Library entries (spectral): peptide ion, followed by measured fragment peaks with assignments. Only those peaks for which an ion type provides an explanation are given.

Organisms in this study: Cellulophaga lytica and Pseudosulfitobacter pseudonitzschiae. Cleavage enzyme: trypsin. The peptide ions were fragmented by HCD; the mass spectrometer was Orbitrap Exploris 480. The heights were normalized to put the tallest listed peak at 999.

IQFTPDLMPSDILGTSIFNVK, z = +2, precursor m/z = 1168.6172
213.087 84 int PD
225.124 90 b2-NH3
242.150 636 b2
249.124 108 int FT
276.134 67 int QF
326.172 263 int PDL
343.199 41 y3-NH3
359.174 47 int QFT-H2O
360.158 32 int DLM
360.226 54 y3
377.180 96 int QFT
389.219 292 b3
429.219 88 int LMPS
457.212 140 int PDLM
472.256 69 b4-H2O
473.245 37 b4-NH3
490.267 190 b4
507.294 122 y4
570.298 54 b5-NH3
620.375 45 y5
684.340 45 b6-H2O
685.320 61 b6-NH3
702.344 41 b6
707.412 103 y6
797.414 64 b7-H2O
808.458 35 y7
815.422 51 b7
865.481 208 y8
923.984 99 y17++
924.487 148 y17++ iso1
928.461 81 b8-H2O
946.476 112 b8
978.565 104 y9
1091.653 120 y10
1160.118 41 precursor-NH3++
1206.664 33 y11
1293.696 41 y12
1372.732 41 y13-H2O
1373.753 42 y13-NH3
1390.761 999 y13
1521.805 193 y14
1634.883 46 y15
1846.982 253 y17
Confidence in the match: 99%

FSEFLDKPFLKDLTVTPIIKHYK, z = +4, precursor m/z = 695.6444
102.055 62 imm. E
120.081 999 imm. F
129.102 418 y1-H2O
147.113 92 y1
183.150 78 int PI-CO
207.113 310 a2
211.145 67 int PI
217.098 105 b2-H2O
235.108 227 b2
242.187 66 int LK
244.130 60 int DK
310.178 86 y2
346.139 197 b3-H2O
364.150 227 b3
447.237 200 y3
449.779 458 y7++
500.302 120 y8++
511.220 71 b4
575.328 121 y4
601.334 64 int PFLKD
688.415 246 y5
691.392 83 precursor-NH3++++
714.418 127 y12++
734.387 74 b12++
752.447 80 int PIIKHY
757.115 90 y19+++
778.456 66 y13++
801.495 101 y6
849.169 90 y21+++
878.166 62 y22+++
878.501 171 b22+++
898.551 725 y7
957.074 123 y16++
957.570 158 y16++ iso1
999.598 241 y8
1098.664 63 y9
1224.642 70 b10
Confidence in the match: 99%